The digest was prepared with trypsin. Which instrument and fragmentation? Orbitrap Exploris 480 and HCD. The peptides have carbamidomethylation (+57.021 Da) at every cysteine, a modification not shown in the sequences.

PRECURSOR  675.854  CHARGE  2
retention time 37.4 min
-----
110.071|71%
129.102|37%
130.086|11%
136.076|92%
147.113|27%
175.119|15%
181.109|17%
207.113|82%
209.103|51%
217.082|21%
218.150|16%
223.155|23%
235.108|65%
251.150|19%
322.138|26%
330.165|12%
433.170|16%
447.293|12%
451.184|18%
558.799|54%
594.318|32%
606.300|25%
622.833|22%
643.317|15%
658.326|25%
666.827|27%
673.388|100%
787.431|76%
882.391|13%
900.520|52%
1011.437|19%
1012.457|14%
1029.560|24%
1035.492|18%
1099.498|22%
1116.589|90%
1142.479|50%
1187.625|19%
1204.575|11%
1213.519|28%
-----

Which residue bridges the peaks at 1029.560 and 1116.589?
That is a gap of 87.029, so it matches serine (S) (residue mass 87.032).

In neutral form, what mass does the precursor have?
1349.693 Da, i.e. (m/z − 1.00728) × 2.

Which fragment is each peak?
- y6, 673.388
- Y immonium, 136.076
- y10, 1116.589
- a2, 207.113
- y7, 787.431
- b2, 235.108
- y10^2, 558.799
- y8, 900.520
- y1-H2O, 129.102
- y11^2, 594.318
- y1, 147.113
- b3, 322.138
- y9, 1029.560
- internal SE, 217.082
- y11, 1187.625
- b4, 451.184
- b4-H2O, 433.170
- y2, 218.150
- y4, 447.293
- internal SEL, 330.165
- b11, 1204.575
- y1-NH3, 130.086

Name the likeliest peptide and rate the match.
YASELNPETKAK [good]
Likely also present: HAMETSEEFNR, charge 2, m/z 675.79; its peaks: y1 175.119, b2 209.103, y7 882.391, y8 1011.437, y9 1142.479, y10 1213.519